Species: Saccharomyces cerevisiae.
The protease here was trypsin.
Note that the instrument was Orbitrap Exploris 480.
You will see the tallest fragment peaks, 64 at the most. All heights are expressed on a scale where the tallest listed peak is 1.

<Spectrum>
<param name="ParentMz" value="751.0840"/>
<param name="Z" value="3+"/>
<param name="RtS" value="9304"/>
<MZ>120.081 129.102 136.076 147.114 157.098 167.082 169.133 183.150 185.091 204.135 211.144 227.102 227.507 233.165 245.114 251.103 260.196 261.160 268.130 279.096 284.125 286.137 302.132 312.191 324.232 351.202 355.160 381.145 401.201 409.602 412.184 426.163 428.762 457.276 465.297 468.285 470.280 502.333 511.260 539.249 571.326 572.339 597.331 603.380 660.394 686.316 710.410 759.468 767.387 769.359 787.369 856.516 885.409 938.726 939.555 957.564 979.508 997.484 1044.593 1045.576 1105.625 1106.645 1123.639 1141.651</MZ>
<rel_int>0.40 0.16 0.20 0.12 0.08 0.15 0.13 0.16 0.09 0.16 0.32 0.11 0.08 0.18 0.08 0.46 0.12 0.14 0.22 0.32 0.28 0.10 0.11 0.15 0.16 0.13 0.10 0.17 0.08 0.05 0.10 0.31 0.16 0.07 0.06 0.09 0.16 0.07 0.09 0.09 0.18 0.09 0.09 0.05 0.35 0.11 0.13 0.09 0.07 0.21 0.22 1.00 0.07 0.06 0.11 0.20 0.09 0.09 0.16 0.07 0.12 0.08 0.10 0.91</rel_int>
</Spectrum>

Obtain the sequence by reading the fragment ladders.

In neutral form, the 3+ precursor at m/z 751.0840 has a mass of 2250.230 Da.

y series, read from the C-terminus, beginning at water plus a proton (19.018):
y1 147.114: +128.096 = K
y2 260.196: +113.082 = L/I
y4 502.333: +242.137 = a mass that would fit E + L/I, or K + N
y5 603.380: +101.047 = T
y6 660.394: +57.014 = G
y7 759.468: +99.074 = V
y8 856.516: +97.048 = P
y9 957.564: +101.048 = T
y10 1044.593: +87.029 = S
y11 1141.651: +97.058 = P
What is left from the last y ion to MH+: 1109.59 = a stretch of undetermined residues

b series, N-terminal residue first, counted from a proton (1.007):
b2 279.096: +278.089 = a mass that would fit D + Y, or M + M(+15.99)
b3 426.163: +147.067 = F
b4 539.249: +113.086 = L/I
b5 686.316: +147.067 = F
b6 787.369: +101.053 = T

Between the cleavages of b 787.369 and y 1141.651, by the precursor mass: 323.22 = a stretch of undetermined residues

Putting the steps together: [278.089 Da]FLFT[323.22 Da]PSTPVGT[242.137 Da]LK. This is not a full sequence. Each L may be isoleucine.

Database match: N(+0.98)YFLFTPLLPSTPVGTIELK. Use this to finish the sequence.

278.089: N(+0.98)Y, 278.090 by calculation
323.22: PLL, 323.221 by calculation
242.137: IE, 242.127 by calculation
Calculated mass 2250.219 Da; observed 2250.230 Da.

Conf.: fairly high, 90%
Fragment assignments: Imm-F (120.081) | y1-H2O (129.102) | Imm-Y (136.076) | y1 (147.114) | int VG (157.098) | int PS-H2O (167.082) | int PL-CO (183.150) | int PS (185.091) | int PL (211.144) | int FL-CO (233.165) | a2 (251.103) | y2 (260.196) | int FL (261.160) | b2 (279.096) | int TPL (312.191) | int PLL (324.232) | int GTIE (401.201) | b3 (426.163) | y8++ (428.762) | int PVGTI (468.285) | y9-H2O++ (470.280) | y4 (502.333) | a4 (511.260) | b4 (539.249) | y11++ (571.326) | y5 (603.380) | y6 (660.394) | b5 (686.316) | y7 (759.468) | b6-H2O (769.359) | b6 (787.369) | y8 (856.516) | y9-H2O (939.555) | y9 (957.564) | b8-H2O (979.508) | b8 (997.484) | y10 (1044.593) | y11-H2O (1123.639) | y11 (1141.651)